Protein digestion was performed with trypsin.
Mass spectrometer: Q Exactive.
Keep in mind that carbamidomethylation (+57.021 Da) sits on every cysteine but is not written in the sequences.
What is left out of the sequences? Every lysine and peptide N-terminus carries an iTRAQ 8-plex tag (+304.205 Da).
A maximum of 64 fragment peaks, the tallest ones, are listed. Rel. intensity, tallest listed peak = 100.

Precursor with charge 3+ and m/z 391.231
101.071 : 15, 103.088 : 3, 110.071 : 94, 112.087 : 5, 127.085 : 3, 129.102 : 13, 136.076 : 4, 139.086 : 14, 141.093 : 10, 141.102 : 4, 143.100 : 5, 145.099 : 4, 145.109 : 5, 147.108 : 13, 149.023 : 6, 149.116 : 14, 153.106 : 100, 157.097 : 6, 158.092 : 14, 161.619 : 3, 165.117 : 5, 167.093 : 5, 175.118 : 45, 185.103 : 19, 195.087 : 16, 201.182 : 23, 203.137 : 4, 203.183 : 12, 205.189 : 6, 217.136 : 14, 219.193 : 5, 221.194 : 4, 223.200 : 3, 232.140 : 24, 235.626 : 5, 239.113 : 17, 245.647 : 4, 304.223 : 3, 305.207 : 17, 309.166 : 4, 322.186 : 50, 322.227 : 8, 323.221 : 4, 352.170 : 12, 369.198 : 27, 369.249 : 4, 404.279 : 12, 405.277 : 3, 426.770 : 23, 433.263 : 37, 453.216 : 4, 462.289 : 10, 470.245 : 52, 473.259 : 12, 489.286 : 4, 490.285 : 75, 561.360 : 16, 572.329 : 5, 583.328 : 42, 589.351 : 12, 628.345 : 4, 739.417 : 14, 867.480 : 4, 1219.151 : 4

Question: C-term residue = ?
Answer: Arginine [R].

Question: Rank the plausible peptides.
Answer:
- QGVLTHGR	99%

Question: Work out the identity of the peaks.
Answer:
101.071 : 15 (imm. Q), 103.088 : 3 (?), 110.071 : 94 (imm. H), 112.087 : 5 (imm. R-NH3), 127.085 : 3 (?), 129.102 : 13 (internal-GV-CO), 136.076 : 4 (?), 139.086 : 14 (?), 141.093 : 10 (?), 141.102 : 4 (?), 143.100 : 5 (?), 145.099 : 4 (?), 145.109 : 5 (?), 147.108 : 13 (?), 149.023 : 6 (?), 149.116 : 14 (?), 153.106 : 100 (?), 157.097 : 6 (internal-GV), 158.092 : 14 (y(1)-NH3), 161.619 : 3 (?), 165.117 : 5 (?), 167.093 : 5 (internal-HG-CO), 175.118 : 45 (y(1)), 185.103 : 19 (y(3)++), 195.087 : 16 (internal-HG), 201.182 : 23 (?), 203.137 : 4 (?), 203.183 : 12 (?), 205.189 : 6 (?), 217.136 : 14 (?), 219.193 : 5 (?), 221.194 : 4 (?), 223.200 : 3 (?), 232.140 : 24 (y(2)), 235.626 : 5 (y(4)++), 239.113 : 17 (internal-TH), 245.647 : 4 (?), 304.223 : 3 (?), 305.207 : 17 (?), 309.166 : 4 (?), 322.186 : 50 (?), 322.227 : 8 (?), 323.221 : 4 (?), 352.170 : 12 (y(3)-NH3), 369.198 : 27 (y(3)), 369.249 : 4 (?), 404.279 : 12 (?), 405.277 : 3 (a(1)), 426.770 : 23 (?), 433.263 : 37 (?), 453.216 : 4 (y(4)-NH3), 462.289 : 10 (?), 470.245 : 52 (y(4)), 473.259 : 12 (b(2)-NH3), 489.286 : 4 (?), 490.285 : 75 (b(2)), 561.360 : 16 (a(3)), 572.329 : 5 (b(3)-NH3), 583.328 : 42 (y(5)), 589.351 : 12 (?), 628.345 : 4 (?), 739.417 : 14 (y(7)), 867.480 : 4 (?), 1219.151 : 4 (?)

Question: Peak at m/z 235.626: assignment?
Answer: The signal at m/z 235.626 corresponds to y(4)++, namely the last 4 residues (THGR), charge 2+.

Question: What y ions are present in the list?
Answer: y1, y2, y3, y4, y5 and y7.

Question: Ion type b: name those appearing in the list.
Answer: b2.

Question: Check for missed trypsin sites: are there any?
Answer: Missed cleavages: none.